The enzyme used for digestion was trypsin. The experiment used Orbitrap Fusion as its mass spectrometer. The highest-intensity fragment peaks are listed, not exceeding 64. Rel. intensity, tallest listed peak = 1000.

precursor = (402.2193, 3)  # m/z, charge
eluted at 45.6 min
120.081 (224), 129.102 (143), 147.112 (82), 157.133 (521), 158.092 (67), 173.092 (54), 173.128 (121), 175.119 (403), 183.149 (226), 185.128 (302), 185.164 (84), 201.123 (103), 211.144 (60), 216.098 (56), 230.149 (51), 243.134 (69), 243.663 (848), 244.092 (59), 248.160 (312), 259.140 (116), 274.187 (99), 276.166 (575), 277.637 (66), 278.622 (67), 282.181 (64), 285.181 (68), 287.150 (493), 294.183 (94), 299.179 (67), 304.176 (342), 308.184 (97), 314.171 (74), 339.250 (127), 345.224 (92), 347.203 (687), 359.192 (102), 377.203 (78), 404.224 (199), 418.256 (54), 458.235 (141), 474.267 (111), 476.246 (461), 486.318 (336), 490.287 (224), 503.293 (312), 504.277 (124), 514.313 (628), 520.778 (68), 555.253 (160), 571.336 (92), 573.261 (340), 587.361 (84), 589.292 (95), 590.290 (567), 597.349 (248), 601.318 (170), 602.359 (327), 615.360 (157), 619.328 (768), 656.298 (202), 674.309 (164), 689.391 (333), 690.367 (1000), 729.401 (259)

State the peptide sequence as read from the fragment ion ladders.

Precursor (3+) at m/z 402.2193: neutral mass 1203.636 Da.

The y series is read from the C-terminus and starts from water plus a proton (19.018):
y1 175.119: +156.101 = R
y2 276.166: +101.047 = T
y3 347.203: +71.037 = A
y4 476.246: +129.043 = E
y5 590.290: +114.044 = N
What is left from the last y ion to MH+: 614.35 = a stretch of undetermined residues

b series (read from the N-terminus; start 1.007, a proton):
b2 304.176: +303.169 = perhaps F + R (order unknown)
b4 514.313: +210.137 = perhaps L/I + P (order unknown)
b5 615.360: +101.047 = T
b6 729.401: +114.041 = N

Putting the steps together: (303.169 Da)(210.137 Da)TNEATR. This is not a full sequence.

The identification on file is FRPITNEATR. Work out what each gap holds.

303.169 = FR (calculated 303.170)
210.137 = PI (calculated 210.137)
Calculated mass 1203.636 Da; observed 1203.636 Da.

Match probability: 99%
Fragment annotation: y1 (175.12), y2 (276.17), y3 (347.20), y4 (476.25), y5 (590.29), b2 (304.18), b4 (514.31), b5 (615.36), b5++ (308.18), b6 (729.40), y1-NH3 (158.09), y2-NH3 (259.14), y4-H2O (458.24), y5-NH3 (573.26), y6-NH3 (674.31), y9-NH3++ (520.78), b2-NH3 (287.15), b5-H2O (597.35), b5-H2O++ (299.18), a4 (486.32), int. AT (173.09), int. PI-CO (183.15), int. PI (211.14), int. TN (216.10), int. NE (244.09), immonium F (120.08)